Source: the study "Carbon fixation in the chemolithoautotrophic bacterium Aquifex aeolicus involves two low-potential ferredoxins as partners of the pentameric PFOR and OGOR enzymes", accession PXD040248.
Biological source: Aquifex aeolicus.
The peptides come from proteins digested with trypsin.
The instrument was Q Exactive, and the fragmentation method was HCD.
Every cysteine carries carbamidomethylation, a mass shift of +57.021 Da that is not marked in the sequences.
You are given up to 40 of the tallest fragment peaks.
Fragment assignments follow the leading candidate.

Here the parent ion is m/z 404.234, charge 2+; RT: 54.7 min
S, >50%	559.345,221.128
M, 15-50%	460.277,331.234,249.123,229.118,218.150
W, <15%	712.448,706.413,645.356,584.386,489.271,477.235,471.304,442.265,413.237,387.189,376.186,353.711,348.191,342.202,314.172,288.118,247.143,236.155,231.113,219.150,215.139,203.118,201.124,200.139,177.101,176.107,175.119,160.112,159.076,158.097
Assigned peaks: 200.139: y2-H2O, 201.124: y2-NH3, 218.150: y2, 219.150: internal FV-CO, 221.128: a2, 229.118: internal VE, 231.113: b2-H2O, 247.143: internal FV, 249.123: b2, 314.172: internal ELA, 331.234: y3, 342.202: internal VEL, 348.191: b3, 353.711: y6 2+, 376.186: internal FVE, 413.237: internal VELA, 442.265: y4-H2O, 460.277: y4, 477.235: b4, 489.271: internal FVEL, 559.345: y5, 706.413: y6
First choice: TFVELAK
Chance of being right: 50%
Not ruled out: TFVEIAK - 50%
I/L variants: identical fragment masses.
Measured neutral mass: 806.453 Da